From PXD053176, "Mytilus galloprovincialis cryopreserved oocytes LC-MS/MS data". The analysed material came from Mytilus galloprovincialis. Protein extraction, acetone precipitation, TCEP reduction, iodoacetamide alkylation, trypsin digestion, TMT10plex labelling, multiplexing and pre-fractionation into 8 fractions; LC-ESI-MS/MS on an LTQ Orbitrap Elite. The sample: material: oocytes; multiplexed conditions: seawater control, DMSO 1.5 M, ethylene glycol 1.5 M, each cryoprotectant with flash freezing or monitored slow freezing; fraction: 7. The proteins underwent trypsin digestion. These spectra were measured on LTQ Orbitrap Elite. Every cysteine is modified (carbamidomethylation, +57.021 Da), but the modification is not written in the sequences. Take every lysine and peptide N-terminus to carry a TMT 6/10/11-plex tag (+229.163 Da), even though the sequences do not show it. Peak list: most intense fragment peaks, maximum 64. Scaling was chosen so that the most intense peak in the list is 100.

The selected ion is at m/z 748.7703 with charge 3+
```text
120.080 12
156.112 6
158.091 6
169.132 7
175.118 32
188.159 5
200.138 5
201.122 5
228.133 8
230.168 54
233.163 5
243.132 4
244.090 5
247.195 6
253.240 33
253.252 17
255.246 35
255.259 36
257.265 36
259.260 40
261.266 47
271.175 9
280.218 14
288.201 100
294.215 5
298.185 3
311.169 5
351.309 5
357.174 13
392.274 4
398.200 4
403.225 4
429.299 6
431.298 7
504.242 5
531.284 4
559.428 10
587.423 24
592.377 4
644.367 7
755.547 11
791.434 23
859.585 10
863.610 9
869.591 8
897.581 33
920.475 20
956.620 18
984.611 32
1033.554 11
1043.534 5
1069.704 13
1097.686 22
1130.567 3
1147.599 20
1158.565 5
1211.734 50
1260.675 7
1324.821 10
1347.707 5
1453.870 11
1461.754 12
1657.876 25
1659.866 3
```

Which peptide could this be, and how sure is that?
KPVNSLNLEFLQDIR (prob. 99%)

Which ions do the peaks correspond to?
y1 175.118, y2 288.201, y3 403.225, y4 531.284, y5 644.367, y6 791.434, y7 920.475, y8 1033.554, y9 1147.599, y10 1260.675, y11 1347.707, y12 1461.754, y14 1657.876, b1 587.423, b1 2+ 294.215, b3 2+ 392.274, b4 897.581, b5 984.611, b6 1097.686, b7 1211.734, b8 1324.821, b9 1453.870, y1-NH3 158.091, y2-NH3 271.175, y9-NH3 1130.567, a1 559.428, a3 755.547, a4 869.591, a5 956.620, a6 1069.704, LN-CO internal 200.138, SL internal 201.122, LN internal 228.133, LE internal 243.132, QD internal 244.090, PVN internal 311.169, NLE internal 357.174, PVNS internal 398.200, NLEF internal 504.242, Imm-F 120.080, tag ion 230.168

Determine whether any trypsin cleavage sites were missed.
Missed cleavages: none.

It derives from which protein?
Enoyl-CoA delta isomerase 1, mitochondrial (MGAL_10B027626, A0A8B6DKX6), residues 45 to 59.

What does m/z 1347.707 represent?
The peak at m/z 1347.707 is y11: the last 11 residues (SLNLEFLQDIR), charge 1+.

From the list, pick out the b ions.
b1, b3, b4, b5, b6, b7, b8 and b9.